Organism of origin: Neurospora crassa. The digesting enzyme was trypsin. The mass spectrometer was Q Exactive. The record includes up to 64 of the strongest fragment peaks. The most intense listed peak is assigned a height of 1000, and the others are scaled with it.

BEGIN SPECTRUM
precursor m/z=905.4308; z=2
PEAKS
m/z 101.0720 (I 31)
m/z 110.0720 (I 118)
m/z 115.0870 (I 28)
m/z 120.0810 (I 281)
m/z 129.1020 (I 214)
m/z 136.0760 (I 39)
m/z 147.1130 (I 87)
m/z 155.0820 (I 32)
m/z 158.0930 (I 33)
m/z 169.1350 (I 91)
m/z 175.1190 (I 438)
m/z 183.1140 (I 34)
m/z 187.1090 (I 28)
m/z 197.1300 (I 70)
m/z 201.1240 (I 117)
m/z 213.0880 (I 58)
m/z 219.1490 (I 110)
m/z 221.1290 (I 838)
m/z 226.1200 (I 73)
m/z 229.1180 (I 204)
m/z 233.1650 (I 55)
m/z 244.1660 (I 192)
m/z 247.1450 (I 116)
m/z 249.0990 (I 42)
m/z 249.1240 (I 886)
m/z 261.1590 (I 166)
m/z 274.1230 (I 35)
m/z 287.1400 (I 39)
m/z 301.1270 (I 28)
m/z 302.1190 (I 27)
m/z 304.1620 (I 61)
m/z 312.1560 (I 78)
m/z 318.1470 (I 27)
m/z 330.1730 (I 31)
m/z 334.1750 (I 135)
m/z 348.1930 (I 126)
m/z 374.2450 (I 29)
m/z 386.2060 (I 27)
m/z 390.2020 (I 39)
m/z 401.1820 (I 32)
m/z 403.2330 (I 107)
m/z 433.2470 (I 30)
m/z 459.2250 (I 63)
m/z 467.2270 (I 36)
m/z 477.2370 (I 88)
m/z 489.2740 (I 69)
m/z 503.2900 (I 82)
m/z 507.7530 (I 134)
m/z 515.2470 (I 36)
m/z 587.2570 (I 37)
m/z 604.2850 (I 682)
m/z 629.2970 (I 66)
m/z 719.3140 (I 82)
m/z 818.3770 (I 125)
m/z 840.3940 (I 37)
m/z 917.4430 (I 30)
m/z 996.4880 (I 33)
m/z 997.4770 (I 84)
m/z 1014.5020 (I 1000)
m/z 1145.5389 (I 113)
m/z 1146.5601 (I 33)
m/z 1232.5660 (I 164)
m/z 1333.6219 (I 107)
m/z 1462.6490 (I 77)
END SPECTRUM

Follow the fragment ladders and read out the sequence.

Precursor: m/z 905.4308; charge: 2+; neutral mass: 1808.847 Da.

y ions in order from the C-terminus, measured from water plus a proton (19.018):
y1 175.1190: +156.1012 = R
y2 304.1620: +129.0430 = E
y3 467.2270: +163.0650 = Y
y4 604.2850: +137.0580 = H
y5 719.3140: +115.0290 = D
y6 818.3770: +99.0630 = V
y7 917.4430: +99.0660 = V
y8 1014.5020: +97.0590 = P
y9 1145.5389: +131.0369 = M
y10 1232.5660: +87.0271 = S
y11 1333.6219: +101.0559 = T
y12 1462.6490: +129.0271 = E
Delta mass, final y ion to intact peptide (MH+): 347.21 = residues left unassigned

Stepping through the b ions from the N-terminus, beginning from a proton (1.007):
b2 249.1240: +248.1167 = a gap that could be F + T
b3 348.1930: +99.0690 = V
b4 477.2370: +129.0440 = E

From these steps alone: <248.1167>VETSMPVVDHYER.

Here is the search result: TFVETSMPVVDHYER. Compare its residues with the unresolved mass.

- TF: calculated 248.116, observed 248.1167
Whole peptide: calculated 1808.840 Da, measured 1808.847.

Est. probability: 0.99
Ions assigned:
- 110.0720: Imm-H
- 120.0810: Imm-F
- 136.0760: Imm-Y
- 158.0930: y1-NH3
- 169.1350: internal-PV-CO
- 175.1190: y1
- 197.1300: internal-PV
- 201.1240: internal-VE-CO
- 219.1490: internal-FV-CO
- 221.1290: a2
- 229.1180: internal-VE
- 247.1450: internal-FV
- 249.1240: b2
- 287.1400: y2-NH3
- 304.1620: y2
- 348.1930: b3
- 459.2250: y7 2+
- 467.2270: y3
- 477.2370: b4
- 507.7530: y8 2+
- 587.2570: y4-NH3
- 604.2850: y4
- 719.3140: y5
- 818.3770: y6
- 917.4430: y7
- 996.4880: y8-H2O
- 997.4770: y8-NH3
- 1014.5020: y8
- 1145.5389: y9
- 1232.5660: y10
- 1333.6219: y11
- 1462.6490: y12